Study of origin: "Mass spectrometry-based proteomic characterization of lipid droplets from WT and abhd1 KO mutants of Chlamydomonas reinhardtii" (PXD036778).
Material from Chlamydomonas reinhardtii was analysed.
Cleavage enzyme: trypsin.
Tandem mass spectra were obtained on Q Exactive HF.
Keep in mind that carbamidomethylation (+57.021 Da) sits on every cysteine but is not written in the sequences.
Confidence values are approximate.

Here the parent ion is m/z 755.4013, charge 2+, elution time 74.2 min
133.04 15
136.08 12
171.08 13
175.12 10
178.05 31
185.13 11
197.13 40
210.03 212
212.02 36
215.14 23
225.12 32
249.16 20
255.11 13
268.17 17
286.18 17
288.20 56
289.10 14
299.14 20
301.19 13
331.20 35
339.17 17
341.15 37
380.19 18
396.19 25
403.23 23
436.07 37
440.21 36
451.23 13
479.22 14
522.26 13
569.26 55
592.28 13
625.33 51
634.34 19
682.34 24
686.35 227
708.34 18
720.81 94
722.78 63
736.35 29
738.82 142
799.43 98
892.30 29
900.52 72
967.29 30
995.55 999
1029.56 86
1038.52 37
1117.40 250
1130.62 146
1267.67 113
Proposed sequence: EIHTEVANVASALR (prob. 90%)
Modified residues: none; Elemental formula: C64H108N20O22; Precursor error: -4.4 ppm; Intensity explained: 18%; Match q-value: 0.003; Residues the ladder does not order: E1-I2, V6-A12
Peak annotations: 1130.62 y11, 1267.67 y12, 1029.56 y10, 900.52 y9, 288.20 y2, 625.33 y12-H2O²⁺, 225.12 b2-H2O, 215.14 a2, 634.34 y12²⁺, 380.19 b3, 592.28 b5-H2O, 175.12 y1